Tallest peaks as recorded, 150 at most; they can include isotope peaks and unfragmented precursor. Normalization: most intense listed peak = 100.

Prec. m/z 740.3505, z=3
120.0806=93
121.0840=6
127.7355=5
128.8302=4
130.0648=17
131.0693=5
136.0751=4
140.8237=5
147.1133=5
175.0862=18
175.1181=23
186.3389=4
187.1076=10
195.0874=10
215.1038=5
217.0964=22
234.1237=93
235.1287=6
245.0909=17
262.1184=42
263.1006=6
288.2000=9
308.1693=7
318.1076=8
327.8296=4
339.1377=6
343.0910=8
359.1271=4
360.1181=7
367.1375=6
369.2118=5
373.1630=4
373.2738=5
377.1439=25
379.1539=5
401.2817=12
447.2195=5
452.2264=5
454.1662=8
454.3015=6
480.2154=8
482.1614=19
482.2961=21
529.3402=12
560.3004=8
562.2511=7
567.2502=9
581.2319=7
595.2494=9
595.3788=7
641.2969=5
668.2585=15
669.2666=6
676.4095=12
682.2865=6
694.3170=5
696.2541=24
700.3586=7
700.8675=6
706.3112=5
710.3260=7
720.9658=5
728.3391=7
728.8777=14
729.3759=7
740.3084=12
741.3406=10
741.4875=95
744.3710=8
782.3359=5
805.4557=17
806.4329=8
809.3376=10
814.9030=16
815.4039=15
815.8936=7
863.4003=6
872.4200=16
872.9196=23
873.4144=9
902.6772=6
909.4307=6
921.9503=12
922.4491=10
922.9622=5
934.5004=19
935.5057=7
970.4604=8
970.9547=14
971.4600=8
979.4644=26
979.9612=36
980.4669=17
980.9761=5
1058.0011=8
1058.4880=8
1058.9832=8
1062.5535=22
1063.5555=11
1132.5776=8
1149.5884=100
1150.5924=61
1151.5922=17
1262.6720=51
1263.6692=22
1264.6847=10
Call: NFDVDGDGHISQEEFQIIR
Confidence: 99%
Mods: none; Chemical formula: C96H143N27O34; Monoisotopic mass: 2218.0291 Da; Bonds covered: 16 of 18; Observed mass: 2218.030 Da
Peak assignments: 120.0806 -> immonium F, 121.0840 -> immonium F isotope, 175.1181 -> y1, 187.1076 -> internal DV-CO, 195.0874 -> internal GH, 215.1038 -> internal DV, 234.1237 -> a2, 235.1287 -> a2 isotope, 245.0909 -> b2-NH3, 262.1184 -> b2, 263.1006 -> internal FD, 288.2000 -> y2, 308.1693 -> internal GHI, 360.1181 -> b3-NH3, 367.1375 -> internal GDGH, 377.1439 -> b3, 401.2817 -> y3, 529.3402 -> y4, 676.4095 -> y5, 700.3586 -> y11++, 728.8777 -> y12++, 729.3759 -> y12++ isotope, 805.4557 -> y6, 814.9030 -> y14++, 815.4039 -> y14++ isotope, 863.4003 -> y15-H2O++, 872.4200 -> y15++, 872.9196 -> y15++ isotope, 873.4144 -> y15++ 2nd isotope, 921.9503 -> y16++, 922.4491 -> y16++ isotope, 934.5004 -> y7, 935.5057 -> y7 isotope, 970.4604 -> y17-H2O++, 970.9547 -> y17-NH3++, 971.4600 -> y17-NH3++ isotope, 979.4644 -> y17++, 979.9612 -> y17++ isotope, 980.4669 -> y17++ 2nd isotope, 980.9761 -> y17++ 3rd isotope, 1062.5535 -> y8, 1063.5555 -> y8 isotope, 1149.5884 -> y9, 1150.5924 -> y9 isotope, 1151.5922 -> y9 2nd isotope, 1262.6720 -> y10, 1263.6692 -> y10 isotope

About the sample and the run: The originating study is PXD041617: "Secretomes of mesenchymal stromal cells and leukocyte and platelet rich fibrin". The biological source of the sample is Homo sapiens. Recorded for this sample: material: L-PRF conditioned medium; extract: conditioned medium, 3 kDa ultrafiltration. Cleaved with trypsin. The fragmentation method was HCD, and the measurements were made on LTQ Orbitrap Elite.